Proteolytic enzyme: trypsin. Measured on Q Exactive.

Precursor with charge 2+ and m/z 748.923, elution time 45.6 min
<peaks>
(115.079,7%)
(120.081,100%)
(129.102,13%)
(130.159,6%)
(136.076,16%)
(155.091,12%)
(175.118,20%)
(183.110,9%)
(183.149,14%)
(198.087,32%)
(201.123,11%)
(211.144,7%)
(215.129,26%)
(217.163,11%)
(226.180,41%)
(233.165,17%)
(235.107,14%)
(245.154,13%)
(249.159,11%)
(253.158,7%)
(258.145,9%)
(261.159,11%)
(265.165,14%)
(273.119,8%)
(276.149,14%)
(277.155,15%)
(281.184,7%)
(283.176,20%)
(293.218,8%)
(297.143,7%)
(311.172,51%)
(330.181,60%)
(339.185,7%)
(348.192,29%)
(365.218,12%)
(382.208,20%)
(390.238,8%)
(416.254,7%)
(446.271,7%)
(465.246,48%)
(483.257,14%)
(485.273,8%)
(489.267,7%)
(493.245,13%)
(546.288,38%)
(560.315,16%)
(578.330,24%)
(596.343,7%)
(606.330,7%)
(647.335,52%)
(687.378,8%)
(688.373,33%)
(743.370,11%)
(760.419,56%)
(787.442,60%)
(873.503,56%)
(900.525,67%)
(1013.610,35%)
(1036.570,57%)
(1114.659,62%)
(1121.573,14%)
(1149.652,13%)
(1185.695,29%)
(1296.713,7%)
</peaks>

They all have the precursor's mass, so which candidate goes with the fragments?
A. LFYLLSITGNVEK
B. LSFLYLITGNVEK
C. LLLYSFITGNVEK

LSFLYLITGNVEK, option B. The b and y ions that match come to 5 for A, 10 for B and 4 for C.

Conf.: 0.99
Annotated peaks: 120.08 is immonium F, 129.10 is y1-H2O, 136.08 is immonium Y, 183.11 is b2-H2O, 201.12 is b2, 258.15 is y2-H2O, 273.12 is int(TGN), 330.18 is b3-H2O, 348.19 is b3, 390.24 is int(LYL), 489.27 is y4, 546.29 is y5, 606.33 is b5-H2O, 647.34 is y6, 760.42 is y7, 873.50 is y8, 1036.57 is y9, 1149.65 is y10, 1296.71 is y11